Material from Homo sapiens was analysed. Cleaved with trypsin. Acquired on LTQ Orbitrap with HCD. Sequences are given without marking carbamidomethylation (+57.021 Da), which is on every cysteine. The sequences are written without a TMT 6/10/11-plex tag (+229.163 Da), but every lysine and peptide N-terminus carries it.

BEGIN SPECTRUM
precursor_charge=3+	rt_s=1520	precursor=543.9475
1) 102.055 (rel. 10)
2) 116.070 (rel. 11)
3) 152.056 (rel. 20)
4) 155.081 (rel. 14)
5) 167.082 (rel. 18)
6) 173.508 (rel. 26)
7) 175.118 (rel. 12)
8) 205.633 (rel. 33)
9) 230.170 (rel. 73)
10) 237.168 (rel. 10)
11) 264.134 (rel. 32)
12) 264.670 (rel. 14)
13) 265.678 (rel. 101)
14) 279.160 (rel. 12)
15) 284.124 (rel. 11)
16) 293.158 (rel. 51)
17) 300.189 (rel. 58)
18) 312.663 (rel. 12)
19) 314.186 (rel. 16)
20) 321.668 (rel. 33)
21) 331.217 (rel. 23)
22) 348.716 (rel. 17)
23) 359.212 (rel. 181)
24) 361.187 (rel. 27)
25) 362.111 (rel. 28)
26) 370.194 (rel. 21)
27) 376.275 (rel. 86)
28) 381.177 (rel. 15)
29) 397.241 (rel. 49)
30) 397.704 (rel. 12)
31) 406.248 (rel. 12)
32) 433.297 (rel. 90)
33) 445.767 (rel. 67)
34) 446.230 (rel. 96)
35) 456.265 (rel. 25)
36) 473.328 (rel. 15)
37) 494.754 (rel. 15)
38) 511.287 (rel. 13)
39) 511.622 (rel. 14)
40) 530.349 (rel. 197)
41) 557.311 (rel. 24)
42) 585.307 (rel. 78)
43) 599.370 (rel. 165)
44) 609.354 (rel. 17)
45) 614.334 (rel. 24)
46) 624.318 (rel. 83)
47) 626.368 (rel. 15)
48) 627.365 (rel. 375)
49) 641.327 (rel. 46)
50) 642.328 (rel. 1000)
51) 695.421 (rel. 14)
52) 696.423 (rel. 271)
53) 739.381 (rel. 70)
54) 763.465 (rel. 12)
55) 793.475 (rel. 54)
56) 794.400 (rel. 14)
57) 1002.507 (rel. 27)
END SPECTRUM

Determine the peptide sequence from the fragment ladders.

The precursor appears at m/z 543.9475 with charge 3+; its neutral mass is 1628.821 Da.

y ladder (C-terminus first), start = water + proton (19.018):
y1 376.275: +357.257 = K(+229.16)
y2 433.297: +57.022 = G
y3 530.349: +97.052 = P
y 794.400: +264.051 = a gap that this step does not resolve
From: last y ion; to: whole peptide (MH+); difference: 835.43 = a gap that this step does not resolve

The b series is read from the N-terminus and starts from a proton (1.007):
b1 359.212: +358.205 = E with the terminal +229.16
b2 456.265: +97.053 = P
b3 585.307: +129.042 = E
b4 642.328: +57.021 = G
b5 739.381: +97.053 = P

Between the cleavages of b 739.381 and y 794.400, by the precursor mass: 97.05 = P

These steps get as far as EPEGPP<gap 264.051>PGK, leaving the gaps open.

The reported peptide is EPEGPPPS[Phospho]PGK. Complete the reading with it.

PS[Phospho] weighs 264.051, for the gap of 264.051.
Calculated mass 1628.822 Da; observed 1628.821 Da.

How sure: 0.99
Peak labels: 102.055 -> immonium E | 155.081 -> int. GP | 230.170 -> cleaved tag | 265.678 -> y3^2+ | 284.124 -> int. PEG | 300.189 -> y4-98^2+ | 331.217 -> a1 | 348.716 -> y5-98^2+ | 359.212 -> b1 | 362.111 -> int. PPS[Phospho] | 376.275 -> y1 | 381.177 -> int. PEGP | 397.241 -> y6-98^2+ | 397.704 -> y5^2+ | 433.297 -> y2 | 445.767 -> y7-98^2+ | 446.230 -> y6^2+ | 456.265 -> b2 | 494.754 -> y7^2+ | 511.287 -> p-98^3+ | 511.622 -> p-98^3+ isotope | 530.349 -> y3 | 557.311 -> a3 | 585.307 -> b3 | 599.370 -> y4-98 | 614.334 -> a4 | 624.318 -> b4-18 | 642.328 -> b4 | 696.423 -> y5-98 | 739.381 -> b5 | 793.475 -> y6-98 | 794.400 -> y5 | 1002.507 -> b8-98